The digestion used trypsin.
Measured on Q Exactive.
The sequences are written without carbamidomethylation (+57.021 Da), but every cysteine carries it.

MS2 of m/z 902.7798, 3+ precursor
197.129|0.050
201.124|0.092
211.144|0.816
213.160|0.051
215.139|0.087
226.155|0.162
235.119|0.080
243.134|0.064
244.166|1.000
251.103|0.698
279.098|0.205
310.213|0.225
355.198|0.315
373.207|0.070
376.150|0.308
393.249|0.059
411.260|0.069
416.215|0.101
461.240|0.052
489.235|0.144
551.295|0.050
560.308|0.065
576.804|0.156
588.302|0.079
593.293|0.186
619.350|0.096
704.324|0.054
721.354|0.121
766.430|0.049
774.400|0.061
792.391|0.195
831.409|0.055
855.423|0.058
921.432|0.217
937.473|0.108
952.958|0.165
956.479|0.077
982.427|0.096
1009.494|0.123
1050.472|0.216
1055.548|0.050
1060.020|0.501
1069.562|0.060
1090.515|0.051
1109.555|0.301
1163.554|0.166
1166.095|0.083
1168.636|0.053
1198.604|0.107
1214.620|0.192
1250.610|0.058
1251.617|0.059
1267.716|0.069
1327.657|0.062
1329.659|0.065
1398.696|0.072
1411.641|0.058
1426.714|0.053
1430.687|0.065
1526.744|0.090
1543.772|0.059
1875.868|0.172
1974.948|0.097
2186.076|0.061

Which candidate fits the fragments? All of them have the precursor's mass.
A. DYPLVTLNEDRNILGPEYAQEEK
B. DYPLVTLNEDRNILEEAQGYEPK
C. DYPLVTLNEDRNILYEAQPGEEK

Selected: B, DYPLVTLNEDRNILEEAQGYEPK. b and y ions matched in the spectrum: 15 for A, 21 for B and 15 for C.

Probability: 99%
Fragment assignments: y2 = 244.166, y3 = 373.207, y5 = 593.293, y6 = 721.354, y7 = 792.391, y8 = 921.432, y9 = 1050.472, y10 = 1163.554, y14(2+) = 831.409, y16(2+) = 952.958, y17(2+) = 1009.494, y18(2+) = 1060.020, y19(2+) = 1109.555, y20(2+) = 1166.095, y21(2+) = 1214.620, b2 = 279.098, b3 = 376.150, b4 = 489.235, b5 = 588.302, b12 = 1430.687, b13 = 1543.772, y2-18 = 226.155, y3-18 = 355.198, y6-17 = 704.324, b13-17 = 1526.744, a2 = 251.103, a4 = 461.240, a5 = 560.308, internal TL-18 = 197.129, internal VT = 201.124, internal PL = 211.144, internal LV = 213.160, internal TL = 215.139, internal LE = 243.134, internal PLV = 310.213, internal PLVT = 411.260